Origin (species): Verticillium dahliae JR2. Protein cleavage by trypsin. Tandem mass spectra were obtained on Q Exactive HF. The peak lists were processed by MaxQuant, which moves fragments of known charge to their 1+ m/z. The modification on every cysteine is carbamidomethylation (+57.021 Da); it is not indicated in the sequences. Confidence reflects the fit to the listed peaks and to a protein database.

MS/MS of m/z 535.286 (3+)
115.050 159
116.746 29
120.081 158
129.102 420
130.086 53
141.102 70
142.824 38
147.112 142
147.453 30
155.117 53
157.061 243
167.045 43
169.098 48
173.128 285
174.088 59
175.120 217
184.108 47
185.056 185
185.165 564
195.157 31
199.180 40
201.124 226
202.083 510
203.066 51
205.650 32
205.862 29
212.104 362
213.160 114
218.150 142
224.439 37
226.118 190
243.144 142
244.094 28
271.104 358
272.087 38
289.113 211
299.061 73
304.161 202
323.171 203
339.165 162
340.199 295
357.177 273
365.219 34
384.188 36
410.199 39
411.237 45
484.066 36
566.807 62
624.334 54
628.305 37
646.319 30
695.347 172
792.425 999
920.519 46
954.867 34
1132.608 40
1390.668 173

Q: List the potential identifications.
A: SNSIAPNKPASATFAK [99%]

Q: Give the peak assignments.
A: imm(F) = 120.08 | y1-H2O = 129.10 | y1-NH3 = 130.09 | int(AP-CO) = 141.10 | y1 = 147.11 | int(AP) = 169.10 | a2 = 174.09 | int(PN-CO) = 184.11 | b2-NH3 = 185.06 | y2-NH3 = 201.12 | b2 = 202.08 | int(PN) = 212.10 | y2 = 218.15 | int(NK) = 243.14 | b3-H2O = 271.10 | b3-NH3 = 272.09 | b3 = 289.11 | y6-NH3²⁺ = 304.16 | int(PNK) = 340.20 | y3 = 365.22 | b4-H2O = 384.19 | int(APNK) = 411.24 | y6 = 624.33 | y8 = 792.43 | y9 = 920.52

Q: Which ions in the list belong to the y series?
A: y1, y2, y3, y6, y8 and y9.

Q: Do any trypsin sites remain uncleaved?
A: None were missed.

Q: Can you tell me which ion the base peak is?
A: m/z 792.425 = y8; the last 8 residues (PASATFAK), charge 1+.